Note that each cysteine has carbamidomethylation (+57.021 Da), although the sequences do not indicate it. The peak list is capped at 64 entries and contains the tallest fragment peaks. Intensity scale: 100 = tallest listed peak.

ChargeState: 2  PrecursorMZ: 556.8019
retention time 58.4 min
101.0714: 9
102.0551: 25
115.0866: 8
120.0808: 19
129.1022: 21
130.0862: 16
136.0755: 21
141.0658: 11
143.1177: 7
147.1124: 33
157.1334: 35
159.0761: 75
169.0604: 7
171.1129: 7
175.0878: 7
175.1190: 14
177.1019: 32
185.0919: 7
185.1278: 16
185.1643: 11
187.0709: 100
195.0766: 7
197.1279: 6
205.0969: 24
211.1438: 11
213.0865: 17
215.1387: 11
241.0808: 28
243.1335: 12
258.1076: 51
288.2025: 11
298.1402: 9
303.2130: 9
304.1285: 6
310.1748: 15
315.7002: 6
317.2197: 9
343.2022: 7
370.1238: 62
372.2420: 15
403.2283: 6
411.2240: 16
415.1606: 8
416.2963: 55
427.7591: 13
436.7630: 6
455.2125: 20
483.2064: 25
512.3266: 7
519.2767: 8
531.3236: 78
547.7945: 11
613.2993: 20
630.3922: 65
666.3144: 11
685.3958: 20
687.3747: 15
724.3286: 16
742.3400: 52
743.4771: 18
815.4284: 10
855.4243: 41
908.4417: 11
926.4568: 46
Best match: (-17.03)-QEELVDIRK
P(correct): 0.99
Modified residues: cyclisation to pyroglutamate on the N-terminus
Calculated monoisotopic mass: 1111.5873 Da
Error: +1.7 ppm
From protein: Large ribosomal subunit protein uL29c (AXG93_4485s1200, A0A176WH53)
Taxon: Marchantia polymorpha
Precursor neutral mass: 1111.589 Da
Residues whose order the peaks leave open: Q1-E2
Fragment matches:
* 101.07 = imm(Q)
* 102.06 = imm(E)
* 129.10 = y1-H2O
* 130.09 = y1-NH3
* 147.11 = y1
* 213.09 = a2
* 241.08 = b2
* 303.21 = y2
* 315.70 = y5^2+
* 370.12 = b3
* 372.24 = y6^2+
* 416.30 = y3
* 427.76 = y7-H2O^2+
* 436.76 = y7^2+
* 455.21 = a4
* 483.21 = b4
* 531.32 = y4
* 547.79 = p-H2O^2+
* 630.39 = y5
* 743.48 = y6

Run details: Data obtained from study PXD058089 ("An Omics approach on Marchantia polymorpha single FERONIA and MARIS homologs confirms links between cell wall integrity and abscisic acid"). The sample was taken from Marchantia polymorpha. Sample conditions: run type: fraction series; material: thallus with rhizoids; pooled conditions: Tak-1, Tak-2, Mpfer-1, Mpmri-1; extract: strong cation exchange fractionation; fraction: SCX fraction 5. Protease: trypsin. Setup: Q Exactive Plus, HCD.